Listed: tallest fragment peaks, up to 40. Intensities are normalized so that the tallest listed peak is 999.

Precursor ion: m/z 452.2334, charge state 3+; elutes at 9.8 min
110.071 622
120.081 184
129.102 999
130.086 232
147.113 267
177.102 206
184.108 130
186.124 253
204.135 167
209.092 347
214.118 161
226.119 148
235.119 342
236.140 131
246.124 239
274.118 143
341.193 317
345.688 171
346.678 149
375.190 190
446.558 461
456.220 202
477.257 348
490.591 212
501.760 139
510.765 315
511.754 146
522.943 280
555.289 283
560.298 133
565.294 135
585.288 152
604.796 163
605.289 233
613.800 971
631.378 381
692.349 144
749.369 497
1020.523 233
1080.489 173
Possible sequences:
#1 KGFNNTRFQDK [0.90]
Formula: C59H91N19O18
Share of listed intensity explained: 37%
Bond coverage: 4 of 10
Protein: Large ribosomal subunit protein uL15 (rplO, B2UQM8)
Order taken from the database: N4-D10
Fragment matches: imm. F (120.081), y1-H2O (129.102), y1-NH3 (130.086), y1 (147.113), b2 (186.124), precursor-NH3³⁺ (446.558), y8²⁺ (511.754), y9²⁺ (585.288), b10²⁺ (604.796), y10-NH3²⁺ (605.289), y10²⁺ (613.800)
Probably mixed in: NKPHVNVGTIGHVDHGK, 4+, precursor 452.99. Ions: y2 (204.135), y3 (341.193), y4 (456.220), b4 (477.257), y5 (555.289), y6 (692.349), y7 (749.369), y10 (1020.523)

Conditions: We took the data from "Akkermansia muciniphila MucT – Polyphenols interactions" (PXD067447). Species of origin: Akkermansia muciniphila ATCC BAA-835. Recorded for this sample: strain: MucT (ATCC BAA-835); material: cells; medium: basal medium; treatment: vehicle control; time: 21 h. Proteins were cut into peptides with trypsin. Note that the data were acquired on Orbitrap Exploris 480 with HCD fragmentation.